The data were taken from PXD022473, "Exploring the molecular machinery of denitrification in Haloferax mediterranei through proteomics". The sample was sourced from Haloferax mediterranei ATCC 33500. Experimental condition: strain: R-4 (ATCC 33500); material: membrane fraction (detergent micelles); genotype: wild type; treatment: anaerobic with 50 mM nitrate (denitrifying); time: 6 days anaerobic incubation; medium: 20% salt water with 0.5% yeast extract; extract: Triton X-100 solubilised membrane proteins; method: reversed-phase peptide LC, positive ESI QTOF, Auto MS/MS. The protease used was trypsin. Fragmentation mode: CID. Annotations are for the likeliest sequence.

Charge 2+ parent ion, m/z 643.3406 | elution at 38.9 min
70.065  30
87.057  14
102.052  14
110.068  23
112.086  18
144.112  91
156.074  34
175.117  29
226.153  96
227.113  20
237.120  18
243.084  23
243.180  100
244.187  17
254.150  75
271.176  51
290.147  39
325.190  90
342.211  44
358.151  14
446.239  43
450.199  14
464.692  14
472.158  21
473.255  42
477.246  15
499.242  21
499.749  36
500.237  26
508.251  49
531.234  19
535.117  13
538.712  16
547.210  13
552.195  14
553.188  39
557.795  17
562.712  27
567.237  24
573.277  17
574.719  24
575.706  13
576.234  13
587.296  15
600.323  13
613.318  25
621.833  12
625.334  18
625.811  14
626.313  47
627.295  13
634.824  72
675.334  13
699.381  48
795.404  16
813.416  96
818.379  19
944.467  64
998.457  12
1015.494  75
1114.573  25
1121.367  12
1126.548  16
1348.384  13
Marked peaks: 175.117 = y1+, 290.147 = y2+, 446.239 = y4+, 699.381 = y7+, 813.416 = y8+, 944.467 = y9+, 1015.494 = y10+, 508.251 = y10++, 1114.573 = y11+, 557.795 = y11++, 271.176 = b2+, 342.211 = b3+, 473.255 = b4+, 587.296 = b5+, 625.334 = y6-NH3+, 795.404 = y8-H2O+, 998.457 = y10-NH3+, 499.242 = y10-H2O++, 499.749 = y10-NH3++, 254.150 = b2-NH3+, 325.190 = b3-NH3+, 626.313 = b6-H2O+, 627.295 = b6-NH3+, 144.112 = a1+, 243.180 = a2+, 634.824 = prec-NH3++, 70.065 = imm. P, 87.057 = imm. N, 112.086 = imm. R-NH3
Sequence: K[+43.0058]VAMNGPVGVDR 60% or [+43.0058]-KVAMNGPVGVDR 30%
The peaks do not settle the modification site.
From protein: Small ribosomal subunit protein eS19 (rps19R, I3R5X7)
Residues: 59-70
Neutral mass: 1284.667 Da